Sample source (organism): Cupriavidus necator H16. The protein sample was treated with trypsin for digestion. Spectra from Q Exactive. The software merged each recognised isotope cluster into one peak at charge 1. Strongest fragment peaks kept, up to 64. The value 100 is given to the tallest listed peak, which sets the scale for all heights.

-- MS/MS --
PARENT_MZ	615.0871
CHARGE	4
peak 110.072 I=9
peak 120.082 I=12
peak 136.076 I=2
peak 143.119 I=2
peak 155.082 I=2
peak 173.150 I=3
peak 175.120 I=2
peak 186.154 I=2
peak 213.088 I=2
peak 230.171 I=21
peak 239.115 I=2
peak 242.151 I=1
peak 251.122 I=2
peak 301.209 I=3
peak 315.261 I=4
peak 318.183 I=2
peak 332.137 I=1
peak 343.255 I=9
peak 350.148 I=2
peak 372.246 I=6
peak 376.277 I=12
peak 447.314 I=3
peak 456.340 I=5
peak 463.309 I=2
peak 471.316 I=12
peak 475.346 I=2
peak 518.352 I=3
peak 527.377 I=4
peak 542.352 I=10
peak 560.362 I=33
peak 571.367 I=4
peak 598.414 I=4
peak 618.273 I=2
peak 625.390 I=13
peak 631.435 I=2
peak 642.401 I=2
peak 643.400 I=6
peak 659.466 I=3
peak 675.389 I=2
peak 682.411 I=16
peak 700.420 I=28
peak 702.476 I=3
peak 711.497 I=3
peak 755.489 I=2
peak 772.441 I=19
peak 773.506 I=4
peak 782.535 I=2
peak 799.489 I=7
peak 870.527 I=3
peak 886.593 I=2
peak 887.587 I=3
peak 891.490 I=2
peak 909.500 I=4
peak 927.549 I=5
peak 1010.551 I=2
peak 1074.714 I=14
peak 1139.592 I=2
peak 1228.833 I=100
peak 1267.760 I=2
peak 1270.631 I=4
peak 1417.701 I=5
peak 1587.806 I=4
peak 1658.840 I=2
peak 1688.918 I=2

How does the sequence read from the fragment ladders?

A precursor at m/z 615.0871 with charge 4+ means a neutral mass of 2456.319 Da.

The y ladder begins at 19.018 (water plus a proton) and is read from the C-terminus:
y1 376.277: +357.259 = K(+229.16)
y2 463.309: +87.032 = S
y3 560.362: +97.053 = P
y4 675.389: +115.027 = D
y5 772.441: +97.052 = P
y6 909.500: +137.059 = H
y7 1010.551: +101.051 = T
y8 1139.592: +129.041 = E
y9 1270.631: +131.039 = M
y10 1417.701: +147.070 = F
y12 1587.806: +170.105 = a gap (could be A + V, or G + L/I, in either order)
y13 1658.840: +71.034 = A
End of the y ladder to MH+: 798.49 = a gap, left open

The b series goes from the N-terminus, and its starting value is a proton (1.007):
b1 301.209: +300.202 = A with the terminal +229.16
b2 372.246: +71.037 = A
b3 471.316: +99.070 = V
b4 542.352: +71.036 = A
b5 643.400: +101.048 = T
b6 700.420: +57.020 = G
b7 799.489: +99.069 = V
b8 870.527: +71.038 = A
b9 927.549: +57.022 = G

Joining the ladders at b 927.549 and y 1417.701: 113.08 = L/I

Answer: the peptide is (tmt)-AAVATGVAGLFMETHPDPSK(tmt), with calculated mass 2456.314 Da. These steps cannot tell L from I.

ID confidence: secure, 99%
Ions assigned: 110.072 Imm-H, 120.082 Imm-F, 213.088 internal PD, 230.171 intact tag, 239.115 internal TH, 242.151 internal AVA, 301.209 b(1), 318.183 internal GLF, 350.148 internal HPD, 372.246 b(2), 376.277 y(1), 463.309 y(2), 471.316 b(3), 542.352 b(4), 560.362 y(3), 625.390 b(5)-H2O, 643.400 b(5), 675.389 y(4), 682.411 b(6)-H2O, 700.420 b(6), 772.441 y(5), 799.489 b(7), 870.527 b(8), 891.490 y(6)-H2O, 909.500 y(6), 927.549 b(9), 1010.551 y(7), 1139.592 y(8), 1270.631 y(9), 1417.701 y(10), 1587.806 y(12), 1658.840 y(13)